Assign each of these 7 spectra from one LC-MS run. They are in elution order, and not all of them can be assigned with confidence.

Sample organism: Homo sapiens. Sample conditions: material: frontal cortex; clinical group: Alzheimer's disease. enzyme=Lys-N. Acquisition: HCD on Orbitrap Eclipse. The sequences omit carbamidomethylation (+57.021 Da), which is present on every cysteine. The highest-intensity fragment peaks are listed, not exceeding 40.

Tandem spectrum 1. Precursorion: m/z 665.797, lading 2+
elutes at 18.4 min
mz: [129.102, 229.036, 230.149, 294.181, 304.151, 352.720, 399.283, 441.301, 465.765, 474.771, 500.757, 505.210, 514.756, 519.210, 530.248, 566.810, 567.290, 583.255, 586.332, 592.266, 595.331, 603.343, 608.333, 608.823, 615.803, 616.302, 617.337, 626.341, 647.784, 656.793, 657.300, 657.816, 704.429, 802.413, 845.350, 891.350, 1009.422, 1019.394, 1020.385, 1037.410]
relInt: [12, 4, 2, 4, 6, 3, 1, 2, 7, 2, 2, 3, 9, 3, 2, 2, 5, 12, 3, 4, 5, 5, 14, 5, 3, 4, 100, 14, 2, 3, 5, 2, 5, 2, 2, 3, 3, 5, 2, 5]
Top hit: KSREDCCTKF, fairly high, 90%
Peak labels:
y(2) +KF	294.18
b(5)	616.30
b(8) +CCT	1037.41
b(8)^2+	519.21
b(9)^2+ +K	583.26
b(8)-H2O	1019.39
b(8)-NH3	1020.39
a(8)	1009.42
precursor-H2O^2+	656.79
precursor-H2O^2+ isotope	657.30

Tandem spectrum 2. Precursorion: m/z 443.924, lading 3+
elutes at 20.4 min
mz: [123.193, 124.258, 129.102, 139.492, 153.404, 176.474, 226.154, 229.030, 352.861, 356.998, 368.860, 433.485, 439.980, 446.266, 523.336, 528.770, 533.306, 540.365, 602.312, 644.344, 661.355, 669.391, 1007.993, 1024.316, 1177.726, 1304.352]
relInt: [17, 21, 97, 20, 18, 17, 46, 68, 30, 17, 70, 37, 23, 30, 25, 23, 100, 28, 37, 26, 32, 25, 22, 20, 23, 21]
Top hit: KRIAAEQSSRLA, fairly high, 90%
Peak labels:
y(4)	446.27
y(5) +S	533.31
y(6) +Q	661.36
b(5)	540.37
y(6)-NH3	644.34
b(5)-NH3	523.34

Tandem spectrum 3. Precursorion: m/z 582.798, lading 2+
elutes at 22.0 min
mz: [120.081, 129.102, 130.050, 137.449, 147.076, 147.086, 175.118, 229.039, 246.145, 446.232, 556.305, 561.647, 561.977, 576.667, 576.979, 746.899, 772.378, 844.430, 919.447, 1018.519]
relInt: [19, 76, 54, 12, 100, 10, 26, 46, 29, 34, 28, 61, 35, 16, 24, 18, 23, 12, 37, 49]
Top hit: KKEEQEFVQ, fairly high, 85%
Peak labels:
y(1) +Q	147.08
y(2) +V	246.15
b(6)	772.38
b(7) +F	919.45
b(8) +V	1018.52
y(1)-NH3	130.05
imm. F	120.08

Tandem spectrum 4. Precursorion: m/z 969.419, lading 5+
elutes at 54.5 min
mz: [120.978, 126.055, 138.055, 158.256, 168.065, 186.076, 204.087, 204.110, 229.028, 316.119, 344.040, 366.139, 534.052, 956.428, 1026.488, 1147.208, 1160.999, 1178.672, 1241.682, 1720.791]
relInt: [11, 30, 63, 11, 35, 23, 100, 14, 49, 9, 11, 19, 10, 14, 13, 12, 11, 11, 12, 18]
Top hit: unidentified

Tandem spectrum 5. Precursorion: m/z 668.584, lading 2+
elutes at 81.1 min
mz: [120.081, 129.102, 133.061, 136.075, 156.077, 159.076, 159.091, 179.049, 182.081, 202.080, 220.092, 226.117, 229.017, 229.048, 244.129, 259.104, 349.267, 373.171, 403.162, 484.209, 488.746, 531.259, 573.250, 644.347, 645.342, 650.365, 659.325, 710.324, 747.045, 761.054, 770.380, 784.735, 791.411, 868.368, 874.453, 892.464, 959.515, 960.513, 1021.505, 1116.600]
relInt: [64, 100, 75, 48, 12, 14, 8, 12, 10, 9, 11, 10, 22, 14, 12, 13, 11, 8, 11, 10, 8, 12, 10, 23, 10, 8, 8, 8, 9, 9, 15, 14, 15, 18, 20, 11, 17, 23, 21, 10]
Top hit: none found

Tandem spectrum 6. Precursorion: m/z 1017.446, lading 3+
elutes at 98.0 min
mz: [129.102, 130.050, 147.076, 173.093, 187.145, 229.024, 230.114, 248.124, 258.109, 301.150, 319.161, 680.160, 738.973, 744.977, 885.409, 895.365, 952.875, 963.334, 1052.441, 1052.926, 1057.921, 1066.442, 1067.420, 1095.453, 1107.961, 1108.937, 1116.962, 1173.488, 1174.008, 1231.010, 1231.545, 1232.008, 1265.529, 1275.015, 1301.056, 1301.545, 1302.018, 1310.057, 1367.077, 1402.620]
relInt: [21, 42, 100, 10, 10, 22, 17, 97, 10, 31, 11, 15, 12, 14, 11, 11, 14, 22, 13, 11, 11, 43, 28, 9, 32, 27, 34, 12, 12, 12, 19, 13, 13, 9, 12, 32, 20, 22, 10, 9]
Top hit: ETTPLNSQKQLSACEDGEDCQENGVLQ, low, 55%; or KLDGYYCDHEQGRCYGGRCKTRDR, very low, 5%
Peak labels (top candidate):
y(1) +Q	147.08
b(19)^2+	1052.44
y(1)-NH3	130.05
y(10)-H2O	1173.49

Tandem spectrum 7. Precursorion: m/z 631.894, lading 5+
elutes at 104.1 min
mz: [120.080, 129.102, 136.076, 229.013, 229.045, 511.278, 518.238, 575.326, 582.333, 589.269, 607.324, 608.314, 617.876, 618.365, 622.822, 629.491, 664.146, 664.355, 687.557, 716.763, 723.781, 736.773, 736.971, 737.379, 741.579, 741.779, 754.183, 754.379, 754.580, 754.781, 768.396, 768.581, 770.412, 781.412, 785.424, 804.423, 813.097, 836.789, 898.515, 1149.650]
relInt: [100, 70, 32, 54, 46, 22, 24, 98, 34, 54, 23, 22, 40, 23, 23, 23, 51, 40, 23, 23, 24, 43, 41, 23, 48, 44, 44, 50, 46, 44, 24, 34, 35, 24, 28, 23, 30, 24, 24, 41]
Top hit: not identified